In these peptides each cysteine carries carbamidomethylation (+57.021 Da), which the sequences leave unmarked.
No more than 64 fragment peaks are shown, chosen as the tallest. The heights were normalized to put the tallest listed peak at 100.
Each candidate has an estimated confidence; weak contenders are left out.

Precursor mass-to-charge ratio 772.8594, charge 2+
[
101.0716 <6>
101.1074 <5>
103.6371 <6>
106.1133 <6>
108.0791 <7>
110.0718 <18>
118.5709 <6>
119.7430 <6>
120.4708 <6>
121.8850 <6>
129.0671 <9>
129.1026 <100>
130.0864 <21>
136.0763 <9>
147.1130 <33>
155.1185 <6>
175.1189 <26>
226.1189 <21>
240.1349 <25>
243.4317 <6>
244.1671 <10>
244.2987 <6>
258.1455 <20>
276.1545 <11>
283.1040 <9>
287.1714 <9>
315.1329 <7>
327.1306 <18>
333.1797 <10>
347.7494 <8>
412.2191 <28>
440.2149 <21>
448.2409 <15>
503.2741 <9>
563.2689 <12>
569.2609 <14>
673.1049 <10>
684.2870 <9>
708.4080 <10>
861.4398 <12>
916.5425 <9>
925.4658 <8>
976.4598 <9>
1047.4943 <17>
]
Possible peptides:
* (pyro)-QEEKADAQVDTAEK | secure
Monoisotopic mass: 1543.7002 Da | Precursor mass error: +2.6 ppm | Cleavages seen: 7 of 13 | Protein: Outer membrane protein assembly factor BamE (bamE, A0ABR4RLU6) | Organism: Bordetella bronchiseptica
What each peak is: y1-H2O at 129.1026 | y1 at 147.1130 | y1-NH3 at 130.0864 | y2-H2O at 258.1455 | y10 at 1047.4943 | y4 at 448.2409 | b5 at 569.2609 | y5 at 563.2689 | y8 at 861.4398 | y2 at 276.1545 | y9 at 976.4598 | b6 at 684.2870 | int DAQ at 315.1329 | imm Q at 101.0716 | imm K at 101.1074

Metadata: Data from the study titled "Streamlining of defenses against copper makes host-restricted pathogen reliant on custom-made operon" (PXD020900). The sample material stems from Bordetella bronchiseptica. Sample conditions: material: cells; medium: Stainer-Scholte medium. Proteins were proteolysed with trypsin. Measurements were performed with Q Exactive as the instrument.